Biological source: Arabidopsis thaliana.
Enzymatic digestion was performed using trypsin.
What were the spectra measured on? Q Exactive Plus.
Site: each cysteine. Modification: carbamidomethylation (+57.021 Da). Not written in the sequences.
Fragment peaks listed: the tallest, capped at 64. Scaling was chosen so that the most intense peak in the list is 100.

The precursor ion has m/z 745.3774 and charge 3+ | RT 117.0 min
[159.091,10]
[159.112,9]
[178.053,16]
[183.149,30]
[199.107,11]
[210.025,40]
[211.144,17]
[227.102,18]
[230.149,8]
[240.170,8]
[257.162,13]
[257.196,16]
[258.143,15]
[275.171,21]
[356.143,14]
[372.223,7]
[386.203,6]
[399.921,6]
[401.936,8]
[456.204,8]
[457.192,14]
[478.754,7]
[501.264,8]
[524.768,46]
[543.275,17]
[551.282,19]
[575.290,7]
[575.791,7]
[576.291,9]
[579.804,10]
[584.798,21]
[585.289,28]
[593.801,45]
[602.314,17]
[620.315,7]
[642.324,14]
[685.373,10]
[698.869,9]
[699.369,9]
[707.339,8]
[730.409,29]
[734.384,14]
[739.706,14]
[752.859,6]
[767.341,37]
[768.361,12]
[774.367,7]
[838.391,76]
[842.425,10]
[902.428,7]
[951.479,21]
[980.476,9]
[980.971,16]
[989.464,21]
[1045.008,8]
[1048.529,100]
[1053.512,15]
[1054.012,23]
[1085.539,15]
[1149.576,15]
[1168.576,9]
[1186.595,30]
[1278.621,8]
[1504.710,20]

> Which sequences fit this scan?
KKDETKPEETPIASEFEQK [99%]

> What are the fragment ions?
{"275.171": "y2+ +QK", "551.282": "y4+ +FE", "838.391": "y7+ +ASE", "951.479": "y8+ +I", "1048.529": "y9+ +P", "524.768": "y9++", "1149.576": "y10+ +T", "575.290": "y10++", "1278.621": "y11+ +E", "1504.710": "y13+ +PE", "752.859": "y13++", "989.464": "y17++", "1053.512": "y18++ +K", "257.196": "b2+ +KK", "372.223": "b3+ +D", "501.264": "b4+ +E", "602.314": "b5+ +T", "730.409": "b6+ +K", "478.754": "b8++ +PE", "1085.539": "b9+ +E", "543.275": "b9++", "1186.595": "b10+ +T", "593.801": "b10++", "642.324": "b11++ +P", "698.869": "b12++ +I", "734.384": "b13++ +A", "842.425": "b15++ +SE", "980.476": "b17++ +FE", "257.162": "y2-H2O+", "258.143": "y2-NH3+", "386.203": "y3-H2O+", "1045.008": "y18-NH3++", "240.170": "b2-NH3+", "585.289": "b5-NH3+", "1168.576": "b10-H2O+", "584.798": "b10-H2O++", "739.706": "precursor-NH3+++", "183.149": "int. PI-CO", "199.107": "int. TP", "211.144": "int. PI", "227.102": "int. PE", "230.149": "int. TK", "356.143": "int. PEE", "457.192": "int. PEET", "575.791": "y10++ isotope", "576.291": "y10++ 2nd isotope", "699.369": "b12++ isotope", "980.971": "b17++ isotope", "1054.012": "y18++ isotope"}

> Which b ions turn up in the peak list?
b2, b3, b4, b5, b6, b8, b9, b10, b11, b12, b13, b15 and b17.